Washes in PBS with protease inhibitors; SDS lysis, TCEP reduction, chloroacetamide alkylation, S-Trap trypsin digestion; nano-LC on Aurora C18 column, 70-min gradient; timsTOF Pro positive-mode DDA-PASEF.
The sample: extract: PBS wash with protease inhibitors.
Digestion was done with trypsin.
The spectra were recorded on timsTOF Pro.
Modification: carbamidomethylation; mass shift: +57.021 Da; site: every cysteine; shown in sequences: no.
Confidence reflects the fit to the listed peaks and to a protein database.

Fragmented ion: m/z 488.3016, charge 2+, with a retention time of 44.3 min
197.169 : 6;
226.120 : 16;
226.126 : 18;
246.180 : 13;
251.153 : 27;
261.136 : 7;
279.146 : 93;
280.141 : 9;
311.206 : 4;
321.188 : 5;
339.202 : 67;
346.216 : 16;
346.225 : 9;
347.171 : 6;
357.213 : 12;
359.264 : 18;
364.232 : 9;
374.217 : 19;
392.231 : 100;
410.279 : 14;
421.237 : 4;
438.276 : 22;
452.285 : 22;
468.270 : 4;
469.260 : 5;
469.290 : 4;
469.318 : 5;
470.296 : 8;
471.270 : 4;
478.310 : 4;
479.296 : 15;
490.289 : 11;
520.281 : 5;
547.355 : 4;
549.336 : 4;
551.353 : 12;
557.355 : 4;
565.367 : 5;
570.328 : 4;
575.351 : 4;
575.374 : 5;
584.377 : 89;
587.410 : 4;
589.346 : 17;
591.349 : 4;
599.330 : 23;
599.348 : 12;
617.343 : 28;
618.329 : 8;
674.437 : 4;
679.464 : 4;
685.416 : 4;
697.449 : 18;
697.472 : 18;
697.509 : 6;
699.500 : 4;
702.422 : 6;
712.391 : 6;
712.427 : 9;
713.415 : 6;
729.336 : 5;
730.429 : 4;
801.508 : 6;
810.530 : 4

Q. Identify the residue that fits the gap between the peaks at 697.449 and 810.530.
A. It works out to 113.081, which fits leucine or isoleucine (L/I) (residue mass 113.084).

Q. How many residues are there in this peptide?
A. Peptide length = 8 residues.

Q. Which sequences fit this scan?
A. [Formyl]-HIIPQIVK (0.85)

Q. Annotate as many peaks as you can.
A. {"int PQ": 226.120, "y2+": 246.180, "a2+": 251.153, "b2-H2O+": 261.136, "b2+": 279.146, "int IPQ": 339.202, "y3+": 359.264, "a3+": 364.232, "b3-H2O+": 374.217, "b3+": 392.231, "int IIPQ": 452.285, "y4-NH3+": 470.296, "b4-H2O+": 471.270, "precursor-H2O++": 479.296, "y5+": 584.377, "a5+": 589.346, "b5-H2O+": 599.330, "b5+": 617.343, "y6+": 697.449, "b6-H2O+": 712.427, "b6+": 730.429, "y7+": 810.530}